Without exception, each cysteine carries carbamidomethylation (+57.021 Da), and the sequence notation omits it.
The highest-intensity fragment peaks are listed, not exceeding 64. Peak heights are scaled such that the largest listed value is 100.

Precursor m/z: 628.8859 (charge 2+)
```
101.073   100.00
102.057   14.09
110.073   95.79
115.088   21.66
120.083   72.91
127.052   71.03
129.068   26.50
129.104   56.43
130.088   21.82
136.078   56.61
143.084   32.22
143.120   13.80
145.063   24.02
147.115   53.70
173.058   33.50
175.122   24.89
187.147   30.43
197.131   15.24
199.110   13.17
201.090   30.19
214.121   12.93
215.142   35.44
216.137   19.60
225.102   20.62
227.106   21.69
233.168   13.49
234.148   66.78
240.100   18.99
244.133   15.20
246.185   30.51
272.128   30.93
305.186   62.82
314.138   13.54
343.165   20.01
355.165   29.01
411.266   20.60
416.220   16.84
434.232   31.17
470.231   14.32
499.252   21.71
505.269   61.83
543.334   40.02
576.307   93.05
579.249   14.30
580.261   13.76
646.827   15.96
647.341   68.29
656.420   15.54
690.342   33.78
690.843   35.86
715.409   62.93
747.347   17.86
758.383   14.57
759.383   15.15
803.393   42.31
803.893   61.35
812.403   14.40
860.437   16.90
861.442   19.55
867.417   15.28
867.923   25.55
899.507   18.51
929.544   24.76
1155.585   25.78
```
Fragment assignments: 715.409 y(6) | 129.104 y(1)-H2O | 147.115 y(1) | 215.142 b(2) | 246.185 y(2) | 187.147 a(2) | 929.544 y(8) | 130.088 y(1)-NH3 | 411.266 b(4)-H2O | 197.131 b(2)-H2O | 102.057 imm. E
Likeliest peptide: LTITIPKEDVK (90%)
PTMs: none | Error: +14.7 ppm | Matched intensity: 17% | Bond coverage: 5 of 10 | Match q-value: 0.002 | From protein: Trigger factor (tig, A0A1D2L5E3)
Another precursor seems to contribute: GDSYRPAIFFHSPEQQAAAEASK [z=4] - 173.058 b(2) | 234.148 y(2) | 305.186 y(3) | 434.232 y(4) | 505.269 y(5) | 576.307 y(6) | 647.341 y(7) | 747.347 b(7) | 860.437 b(8)

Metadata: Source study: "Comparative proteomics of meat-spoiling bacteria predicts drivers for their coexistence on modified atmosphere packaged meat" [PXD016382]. Conditions of this sample: material: bacterial cells; medium: meat simulation medium; time: exponential growth phase. Peptides were produced with trypsin as the protease. Tandem mass spectra were obtained on Q Exactive HF-X by means of HCD fragmentation.